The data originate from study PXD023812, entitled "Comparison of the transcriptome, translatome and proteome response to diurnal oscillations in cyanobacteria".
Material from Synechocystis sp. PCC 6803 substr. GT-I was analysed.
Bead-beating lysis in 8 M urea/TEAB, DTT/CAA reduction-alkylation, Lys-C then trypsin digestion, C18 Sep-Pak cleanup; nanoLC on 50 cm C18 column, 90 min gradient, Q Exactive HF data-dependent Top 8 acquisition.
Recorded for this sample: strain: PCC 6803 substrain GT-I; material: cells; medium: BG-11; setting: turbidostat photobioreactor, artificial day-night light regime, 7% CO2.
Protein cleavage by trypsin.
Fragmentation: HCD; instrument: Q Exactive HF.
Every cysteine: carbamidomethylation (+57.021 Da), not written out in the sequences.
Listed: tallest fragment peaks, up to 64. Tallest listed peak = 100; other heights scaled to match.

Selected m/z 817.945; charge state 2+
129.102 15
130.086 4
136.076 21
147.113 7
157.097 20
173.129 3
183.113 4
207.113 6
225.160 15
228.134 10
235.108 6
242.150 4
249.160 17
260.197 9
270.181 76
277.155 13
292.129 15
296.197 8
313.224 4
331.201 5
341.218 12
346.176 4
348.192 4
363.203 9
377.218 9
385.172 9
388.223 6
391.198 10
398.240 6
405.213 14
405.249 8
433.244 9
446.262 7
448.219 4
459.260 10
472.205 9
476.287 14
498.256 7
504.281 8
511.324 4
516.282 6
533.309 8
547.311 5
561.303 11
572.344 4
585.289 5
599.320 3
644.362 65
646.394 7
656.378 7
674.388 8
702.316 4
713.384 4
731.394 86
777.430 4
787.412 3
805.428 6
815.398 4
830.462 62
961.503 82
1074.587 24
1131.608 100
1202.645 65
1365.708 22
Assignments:
147.113 → y1
260.197 → y2
446.262 → y4
547.311 → y5
644.362 → y6
731.394 → y7
830.462 → y8
961.503 → y9
1074.587 → y10
1131.608 → y11
1202.645 → y12
1365.708 → y13
157.097 → b2
270.181 → b3
433.244 → b4
504.281 → b5
561.303 → b6
674.388 → b7
805.428 → b8
130.086 → y1-NH3
713.384 → y7-H2O
656.378 → b7-H2O
787.412 → b8-H2O
129.102 → a2
405.249 → a4
476.287 → a5
533.309 → a6
646.394 → a7
777.430 → a8
207.113 → int. YA-CO
235.108 → int. YA
242.150 → int. AGL
249.160 → int. LY-CO
277.155 → int. LY
292.129 → int. YAG
348.192 → int. LYA
385.172 → int. PTGE
405.213 → int. LYAG
498.256 → int. PTGEI
136.076 → Imm-Y
Peptide: GVLYAGLMVSPTGEIK (near certain, 99%)
Chemical formula: C74H123N17O22S
Calculated monoisotopic mass: 1633.8749 Da
Intensity explained: 85%
Bond coverage: 13 of 15
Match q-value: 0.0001
From protein: Phosphoribosylamine--glycine ligase (purD, P74232)
Residues: 263-278
Organism: Synechocystis sp.
Observed mass: 1633.875 Da
Stretches of unproven order: G1-V2, G13-E14